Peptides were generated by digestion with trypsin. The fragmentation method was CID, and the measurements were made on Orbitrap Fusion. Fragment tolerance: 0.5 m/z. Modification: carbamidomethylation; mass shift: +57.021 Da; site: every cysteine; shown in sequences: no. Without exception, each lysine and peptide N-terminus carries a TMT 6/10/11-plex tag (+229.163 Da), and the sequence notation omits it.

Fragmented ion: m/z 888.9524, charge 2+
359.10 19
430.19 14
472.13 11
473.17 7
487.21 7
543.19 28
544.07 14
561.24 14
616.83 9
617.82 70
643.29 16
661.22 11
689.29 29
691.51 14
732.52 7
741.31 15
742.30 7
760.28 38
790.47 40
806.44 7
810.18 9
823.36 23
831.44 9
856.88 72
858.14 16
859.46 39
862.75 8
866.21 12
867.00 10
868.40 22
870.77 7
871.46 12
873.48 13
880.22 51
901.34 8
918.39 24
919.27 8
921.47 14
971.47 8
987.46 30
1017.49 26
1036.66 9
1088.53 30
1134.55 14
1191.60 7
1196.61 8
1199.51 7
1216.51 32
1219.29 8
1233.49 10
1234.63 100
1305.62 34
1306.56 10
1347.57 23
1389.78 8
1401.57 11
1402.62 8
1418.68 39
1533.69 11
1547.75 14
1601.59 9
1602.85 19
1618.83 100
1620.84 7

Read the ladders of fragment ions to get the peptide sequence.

In neutral form, the 2+ precursor at m/z 888.9524 has a mass of 1775.890 Da.

y series (read from the C-terminus; start 19.018, water plus a proton):
y ion 472.13: +453.11 = a gap, left open
y ion 643.29: +171.16 = maybe G + N; order not shown
y ion 790.47: +147.18 = F
y ion 918.39: +127.92 = Q
y ion 1017.49: +99.10 = V
y ion 1088.53: +71.04 = A
y ion 1216.51: +127.98 = Q
y ion 1347.57: +131.06 = M
y ion 1418.68: +71.11 = A
The last y ion falls 358.22 short of MH+, which corresponds to E with the terminal +229.16

Starting from a proton (1.007), the b series reads from the N-terminus:
b1 359.10: +358.09 = E with the terminal +229.16
b2 430.19: +71.09 = A
b3 561.24: +131.05 = M
b4 689.29: +128.05 = Q
b5 760.28: +70.99 = A
b6 859.46: +99.18 = V
b7 987.46: +128.00 = Q
b8 1134.55: +147.09 = F
b9 1191.60: +57.05 = G
b10 1305.62: +114.02 = N
b ion 1602.85: +297.23 = maybe C(+57.02) + H; order not shown
Last b ion to whole peptide (MH+, less water): 156.04 = R

Putting the steps together: EAMQAVQFGN<297.23>R. This is not a full sequence.

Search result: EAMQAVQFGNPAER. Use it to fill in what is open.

297.23: PAE, 297.132 by calculation
Peptide mass: 1775.883 Da (calculated).

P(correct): 99%
Ion assignments:
  359.10 b(1)
  430.19 b(2)
  472.13 y(4)
  543.19 b(3)-H2O
  544.07 b(3)-H2O isotope
  561.24 b(3)
  643.29 y(6)
  689.29 b(4)
  732.52 a(5)
  760.28 b(5)
  790.47 y(7)
  831.44 a(6)
  859.46 b(6)
  880.22 precursor-H2O^2+
  901.34 y(8)-NH3
  918.39 y(8)
  919.27 y(8) isotope
  987.46 b(7)
  1017.49 y(9)
  1088.53 y(10)
  1134.55 b(8)
  1191.60 b(9)
  1199.51 y(11)-NH3
  1216.51 y(11)
  1305.62 b(10)
  1306.56 b(10) isotope
  1347.57 y(12)
  1401.57 y(13)-NH3
  1418.68 y(13)
  1602.85 b(13)